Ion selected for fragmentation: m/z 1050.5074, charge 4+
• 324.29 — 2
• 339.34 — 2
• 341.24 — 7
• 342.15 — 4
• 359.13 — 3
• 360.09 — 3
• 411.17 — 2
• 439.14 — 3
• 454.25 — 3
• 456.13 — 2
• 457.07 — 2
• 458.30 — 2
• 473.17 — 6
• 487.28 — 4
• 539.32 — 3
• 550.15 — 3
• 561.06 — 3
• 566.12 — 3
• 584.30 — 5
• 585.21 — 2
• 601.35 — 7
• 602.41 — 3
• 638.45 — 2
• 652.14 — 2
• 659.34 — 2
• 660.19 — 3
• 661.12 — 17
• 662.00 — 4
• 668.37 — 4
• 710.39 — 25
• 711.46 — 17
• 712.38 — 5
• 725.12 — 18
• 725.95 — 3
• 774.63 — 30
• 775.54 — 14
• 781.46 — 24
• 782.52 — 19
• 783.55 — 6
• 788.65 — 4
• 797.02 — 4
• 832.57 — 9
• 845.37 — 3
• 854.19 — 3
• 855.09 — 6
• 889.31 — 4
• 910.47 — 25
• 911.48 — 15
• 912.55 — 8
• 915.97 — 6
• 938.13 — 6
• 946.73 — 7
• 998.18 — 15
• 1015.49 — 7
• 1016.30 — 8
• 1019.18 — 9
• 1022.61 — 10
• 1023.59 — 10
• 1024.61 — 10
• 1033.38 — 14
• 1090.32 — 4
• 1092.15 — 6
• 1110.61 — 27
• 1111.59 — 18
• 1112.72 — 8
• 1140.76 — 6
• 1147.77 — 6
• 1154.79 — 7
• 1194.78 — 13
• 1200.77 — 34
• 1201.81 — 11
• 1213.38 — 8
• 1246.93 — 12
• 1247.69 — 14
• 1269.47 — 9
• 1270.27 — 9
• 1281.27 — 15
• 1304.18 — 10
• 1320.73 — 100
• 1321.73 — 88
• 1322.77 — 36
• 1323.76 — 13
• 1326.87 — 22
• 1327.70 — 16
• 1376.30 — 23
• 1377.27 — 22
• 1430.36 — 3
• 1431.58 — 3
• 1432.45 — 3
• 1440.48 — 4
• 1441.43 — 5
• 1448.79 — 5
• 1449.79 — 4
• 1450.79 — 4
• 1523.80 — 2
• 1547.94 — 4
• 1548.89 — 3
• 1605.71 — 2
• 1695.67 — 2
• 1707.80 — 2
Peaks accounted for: 710.39: y(5); 781.46: y(6); 910.47: y(7); 1023.59: y(8); 1110.61: y(9); 1320.73: y(11); 661.12: y(11)++; 1448.79: y(12); 725.12: y(12)++; 1547.94: y(13); 774.63: y(13)++; 1246.93: y(22)++; 1304.18: y(23)++; 1281.27: y(34)+++; 359.13: b(3); 473.17: b(4); 601.35: b(5); 797.02: b(14)++; 1707.80: b(15); 1147.77: b(21)++; 1269.47: b(23)++; 1326.87: b(24)++; 1376.30: b(25)++; 584.30: b(5)-NH3; 585.21: b(5)-NH3 13C; 602.41: b(5) 13C; 911.48: y(7) 13C; 1111.59: y(9) 13C; 1321.73: y(11) 13C; 1449.79: y(12) 13C; 1548.89: y(13) 13C
Sequences that fit:
  NPFNKPNIETGENHN[Deamidated]GQSISNENDVKPISIEAPQFYR, probability 0.55
  NPFNKPNIETGENHNGQSISN[Deamidated]ENDVKPISIEAPQFYR, probability 0.10
  NPFNKPNIETGENHNGQSISNEN[Deamidated]DVKPISIEAPQFYR, probability 0.10
  NPFNKPNIETGENHNGQ[Deamidated]SISNENDVKPISIEAPQFYR, probability 0.05
The fragments leave the site open.
Observed mass: 4198.000 Da

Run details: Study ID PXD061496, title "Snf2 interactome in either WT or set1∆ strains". The sample analysed here came from Saccharomyces cerevisiae. Sample details: material: Snf2-GFP affinity purification; extract: GFP nanobody pull-down, in-gel trypsin digest. Protease used: trypsin. The peptides were measured on Orbitrap Fusion. The fragment scans are low resolution (about ±0.5 m/z).